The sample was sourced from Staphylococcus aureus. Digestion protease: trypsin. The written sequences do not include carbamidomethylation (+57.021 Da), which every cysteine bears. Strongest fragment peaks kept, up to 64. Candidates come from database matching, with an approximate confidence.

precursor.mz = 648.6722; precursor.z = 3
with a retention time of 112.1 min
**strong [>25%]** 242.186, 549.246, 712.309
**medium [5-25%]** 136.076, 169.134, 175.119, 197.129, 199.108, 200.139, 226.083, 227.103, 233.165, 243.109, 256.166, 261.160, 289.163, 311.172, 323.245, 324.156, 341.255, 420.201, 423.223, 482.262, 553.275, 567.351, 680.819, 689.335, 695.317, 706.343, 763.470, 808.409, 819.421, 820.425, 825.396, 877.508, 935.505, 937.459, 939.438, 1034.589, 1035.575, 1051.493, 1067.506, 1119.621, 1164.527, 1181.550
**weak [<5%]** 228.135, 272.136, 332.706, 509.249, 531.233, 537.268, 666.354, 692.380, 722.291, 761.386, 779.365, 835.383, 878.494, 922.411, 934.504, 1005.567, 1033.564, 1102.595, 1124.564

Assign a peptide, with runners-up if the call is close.
LKVPEPVNQNIYEMNR (confident, 99%)

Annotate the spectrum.
y1 (175.119), y2 (289.163), y3 (420.201), y4 (549.246), y5 (712.309), y6 (825.396), y7 (939.438), y8 (1067.506), y9 (1181.550), y11++ (689.335), b2 (242.186), b3 (341.255), b5 (567.351), b6++ (332.706), b7 (763.470), b8 (877.508), b9 (1005.567), b10 (1119.621), y2-NH3 (272.136), y4-H2O (531.233), y7-NH3 (922.411), y9-NH3 (1164.527), y11-NH3++ (680.819), b3-H2O (323.245), b10-NH3 (1102.595), b14-H2O++ (819.421), internal-VP-CO (169.134), internal-VP (197.129), internal-PE-CO (199.108), internal-NI-CO (200.139), internal-PE (227.103), internal-NI (228.135), internal-NQ (243.109), internal-PVN (311.172), internal-PEP (324.156), internal-VPEP (423.223), internal-PEPVN (537.268), internal-PVNQN (553.275), internal-PVNQNI (666.354), Y immonium (136.076)

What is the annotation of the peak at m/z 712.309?
The peak at m/z 712.309 belongs to y5, i.e. the last 5 residues (YEMNR), charge 1+.